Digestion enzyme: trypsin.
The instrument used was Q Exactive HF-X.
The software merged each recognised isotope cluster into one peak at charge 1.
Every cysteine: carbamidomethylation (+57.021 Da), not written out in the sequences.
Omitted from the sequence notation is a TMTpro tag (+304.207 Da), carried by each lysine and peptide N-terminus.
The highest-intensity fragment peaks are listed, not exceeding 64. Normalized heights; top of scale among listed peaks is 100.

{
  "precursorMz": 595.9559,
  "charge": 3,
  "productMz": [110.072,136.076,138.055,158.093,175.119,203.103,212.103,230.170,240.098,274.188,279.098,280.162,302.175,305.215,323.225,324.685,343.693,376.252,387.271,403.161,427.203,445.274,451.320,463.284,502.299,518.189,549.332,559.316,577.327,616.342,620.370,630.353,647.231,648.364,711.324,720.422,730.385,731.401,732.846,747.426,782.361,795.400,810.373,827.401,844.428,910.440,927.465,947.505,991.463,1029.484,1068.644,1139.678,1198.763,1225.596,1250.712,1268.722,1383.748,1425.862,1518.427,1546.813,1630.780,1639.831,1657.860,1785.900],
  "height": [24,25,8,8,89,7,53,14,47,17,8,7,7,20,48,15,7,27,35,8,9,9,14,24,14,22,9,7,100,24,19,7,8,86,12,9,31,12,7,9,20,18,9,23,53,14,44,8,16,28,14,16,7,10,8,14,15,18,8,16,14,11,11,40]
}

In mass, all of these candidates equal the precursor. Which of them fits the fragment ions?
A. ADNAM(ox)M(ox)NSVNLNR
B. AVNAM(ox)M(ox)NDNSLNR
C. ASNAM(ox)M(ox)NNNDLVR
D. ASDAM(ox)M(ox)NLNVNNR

The answer is C.

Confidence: firm
Interpreted peaks: 158.09: y1-NH3, 175.12: y1, 274.19: y2, 305.22: cleaved tag, 376.25: b1, 387.27: y3, 445.27: b2-H2O, 463.28: b2, 502.30: y4, 549.33: a3, 559.32: b3-H2O, 577.33: b3, 616.34: y5, 620.37: a4, 630.35: b4-H2O, 648.36: b4, 730.39: y6, 731.40: b5-CH4SO, 795.40: b5, 827.40: y7-NH3, 844.43: y7, 927.47: y8-CH4SO, 991.46: y8